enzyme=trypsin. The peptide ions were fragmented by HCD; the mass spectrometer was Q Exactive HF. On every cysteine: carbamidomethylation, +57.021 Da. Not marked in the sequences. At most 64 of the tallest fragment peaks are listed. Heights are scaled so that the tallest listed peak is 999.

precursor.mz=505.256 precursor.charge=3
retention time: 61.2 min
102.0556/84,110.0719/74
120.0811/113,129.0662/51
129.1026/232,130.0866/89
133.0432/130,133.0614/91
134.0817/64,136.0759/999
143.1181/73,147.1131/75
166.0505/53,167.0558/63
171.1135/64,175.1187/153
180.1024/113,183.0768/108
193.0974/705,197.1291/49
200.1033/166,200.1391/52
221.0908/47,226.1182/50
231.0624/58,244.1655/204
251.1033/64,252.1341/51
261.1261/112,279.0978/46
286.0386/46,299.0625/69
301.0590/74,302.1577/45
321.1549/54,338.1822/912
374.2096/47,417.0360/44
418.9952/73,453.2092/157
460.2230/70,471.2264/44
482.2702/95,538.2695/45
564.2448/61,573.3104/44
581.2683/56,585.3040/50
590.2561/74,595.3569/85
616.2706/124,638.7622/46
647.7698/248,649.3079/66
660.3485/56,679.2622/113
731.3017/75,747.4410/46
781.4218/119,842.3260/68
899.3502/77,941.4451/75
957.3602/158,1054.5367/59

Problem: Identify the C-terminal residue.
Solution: The residue is lysine (K).

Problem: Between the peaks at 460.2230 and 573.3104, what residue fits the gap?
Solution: Difference 113.0874, in line with leucine or isoleucine (L/I) (residue mass 113.0841).

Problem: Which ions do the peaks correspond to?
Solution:
m/z 147.1131: y1
m/z 244.1655: y2
m/z 482.2702: y4
m/z 595.3569: y5
m/z 781.4218: y7
m/z 941.4451: y8
m/z 471.2264: y8++
m/z 1054.5367: y9
m/z 200.1033: b2
m/z 460.2230: b4
m/z 573.3104: b5
m/z 129.1026: y1-H2O
m/z 130.0866: y1-NH3
m/z 183.0768: b2-NH3
m/z 102.0556: immonium E
m/z 110.0719: immonium H
m/z 133.0432: immonium C(cam)

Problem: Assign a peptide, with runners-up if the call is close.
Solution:
#1 AQIM[Oxidation]LCGEITHPK (confidence 99%)

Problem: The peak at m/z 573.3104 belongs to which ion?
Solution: The ion observed at m/z 573.3104 is b5. It represents the first 5 residues (AQIML), charge 1+.

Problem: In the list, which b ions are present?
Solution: b2, b4 and b5.